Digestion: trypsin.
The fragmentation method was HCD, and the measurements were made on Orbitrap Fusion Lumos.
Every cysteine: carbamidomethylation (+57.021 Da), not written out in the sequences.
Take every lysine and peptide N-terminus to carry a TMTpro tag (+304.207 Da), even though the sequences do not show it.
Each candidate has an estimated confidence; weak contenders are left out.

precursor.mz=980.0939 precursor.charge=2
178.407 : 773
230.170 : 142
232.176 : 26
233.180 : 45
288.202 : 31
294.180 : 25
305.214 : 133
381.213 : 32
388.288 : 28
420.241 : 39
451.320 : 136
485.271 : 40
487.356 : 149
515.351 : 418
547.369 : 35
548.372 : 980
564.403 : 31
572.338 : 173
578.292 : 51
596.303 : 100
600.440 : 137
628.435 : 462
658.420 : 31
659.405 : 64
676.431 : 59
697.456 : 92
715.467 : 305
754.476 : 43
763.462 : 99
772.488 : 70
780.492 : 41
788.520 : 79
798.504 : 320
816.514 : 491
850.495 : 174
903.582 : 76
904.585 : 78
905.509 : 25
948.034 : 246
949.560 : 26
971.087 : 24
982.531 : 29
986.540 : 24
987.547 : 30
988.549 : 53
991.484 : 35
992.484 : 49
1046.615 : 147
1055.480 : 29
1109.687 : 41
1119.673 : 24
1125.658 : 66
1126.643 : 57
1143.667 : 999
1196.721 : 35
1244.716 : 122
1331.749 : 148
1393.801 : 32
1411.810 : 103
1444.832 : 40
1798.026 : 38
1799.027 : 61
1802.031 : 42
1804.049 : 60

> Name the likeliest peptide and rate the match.
* PLISTPPVSSQPK, 99%

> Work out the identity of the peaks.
{"294.180": "internal PPV", "305.214": "cleaved tag", "381.213": "internal PPVS", "451.320": "y(1)", "487.356": "a(2)", "515.351": "b(2)", "548.372": "y(2)", "572.338": "y(8)²⁺", "596.303": "internal PPVSSQ", "600.440": "a(3)", "628.435": "b(3)", "658.420": "y(3)-H2O", "659.405": "y(3)-NH3", "676.431": "y(3)", "697.456": "b(4)-H2O", "715.467": "b(4)", "763.462": "y(4)", "788.520": "a(5)", "798.504": "b(5)-H2O", "816.514": "b(5)", "850.495": "y(5)", "949.560": "y(6)", "971.087": "prec-H2O²⁺", "1046.615": "y(7)", "1109.687": "b(8)", "1125.658": "y(8)-H2O", "1126.643": "y(8)-NH3", "1143.667": "y(8)", "1196.721": "b(9)", "1244.716": "y(9)", "1331.749": "y(10)", "1393.801": "b(11)-H2O", "1411.810": "b(11)", "1444.832": "y(11)"}

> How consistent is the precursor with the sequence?
Compared with the calculated m/z (980.0922), the error amounts to +1.8 ppm.

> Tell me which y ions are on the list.
y1, y2, y3, y4, y5, y6, y7, y8, y9, y10 and y11.

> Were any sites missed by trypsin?
No missed sites.

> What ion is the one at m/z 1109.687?
Identity of m/z 1109.687: b(8) - the first 8 residues (PLISTPPV), charge 1+.